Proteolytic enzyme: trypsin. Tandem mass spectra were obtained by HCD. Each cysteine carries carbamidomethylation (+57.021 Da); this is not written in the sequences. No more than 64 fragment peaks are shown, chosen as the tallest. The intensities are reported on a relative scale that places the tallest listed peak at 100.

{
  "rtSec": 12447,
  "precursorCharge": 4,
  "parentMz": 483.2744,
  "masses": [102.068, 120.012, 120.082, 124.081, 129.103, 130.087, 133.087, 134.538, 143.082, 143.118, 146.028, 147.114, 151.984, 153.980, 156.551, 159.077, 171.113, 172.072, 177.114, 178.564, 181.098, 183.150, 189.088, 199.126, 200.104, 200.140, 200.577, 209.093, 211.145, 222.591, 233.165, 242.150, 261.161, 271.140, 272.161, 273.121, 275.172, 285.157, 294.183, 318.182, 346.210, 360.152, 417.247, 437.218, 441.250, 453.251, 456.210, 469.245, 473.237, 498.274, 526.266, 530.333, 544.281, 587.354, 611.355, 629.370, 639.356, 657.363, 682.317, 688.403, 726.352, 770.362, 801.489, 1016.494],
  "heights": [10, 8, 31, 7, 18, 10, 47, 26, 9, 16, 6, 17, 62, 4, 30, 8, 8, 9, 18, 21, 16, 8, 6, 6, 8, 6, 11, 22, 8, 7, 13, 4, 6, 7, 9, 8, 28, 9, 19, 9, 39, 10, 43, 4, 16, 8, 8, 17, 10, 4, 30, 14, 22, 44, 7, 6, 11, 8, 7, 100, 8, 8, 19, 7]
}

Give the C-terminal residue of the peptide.
Lysine (K).

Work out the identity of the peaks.
| m/z | ion |
|---|---|
| 147.11 | y1 +K |
| 275.17 | y3 +GA |
| 346.21 | y4 +A |
| 417.25 | y5 +A |
| 530.33 | y6 +L |
| 587.35 | y7 +G |
| 294.18 | y7^2 |
| 688.40 | y8 +T |
| 801.49 | y9 +I |
| 544.28 | b5 |
| 657.36 | b6 +I |
| 129.10 | y1-18 |
| 130.09 | y1-17 |
| 200.14 | y2-18 |
| 209.09 | b2-18 |
| 469.25 | b4-18 |
| 526.27 | b5-18 |
| 639.36 | b6-18 |
| 629.37 | a6 |
| 143.08 | int(AA) |
| 143.12 | int(GI-28) |
| 159.08 | int(TG) |
| 171.11 | int(GI) |
| 172.07 | int(GN) |
| 183.15 | int(PL-28) |
| 189.09 | int(ST) |
| 200.10 | int(AAG) |
| 211.15 | int(PL) |
| 233.17 | int(LF-28) |
| 242.15 | int(GLA) |
| 261.16 | int(LF) |
| 271.14 | int(AAGA) |
| 272.16 | int(ITG) |
| 273.12 | int(TGN) |
| 285.16 | int(GNL) |
| 318.18 | int(LFG) |
| 360.15 | int(STGN) |
| 120.08 | imm(F) |

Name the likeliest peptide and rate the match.
#1 EPLFGISTGNLITGLAAGAK (0.99)

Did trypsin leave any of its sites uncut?
None were missed.

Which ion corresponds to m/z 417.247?
m/z 417.247 is labelled y5, which refers to the last 5 residues (AAGAK), charge 1+.

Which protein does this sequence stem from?
Carbamoyl-phosphate synthase [ammonia], mitochondrial (CPS1, P31327), residues 288 to 307.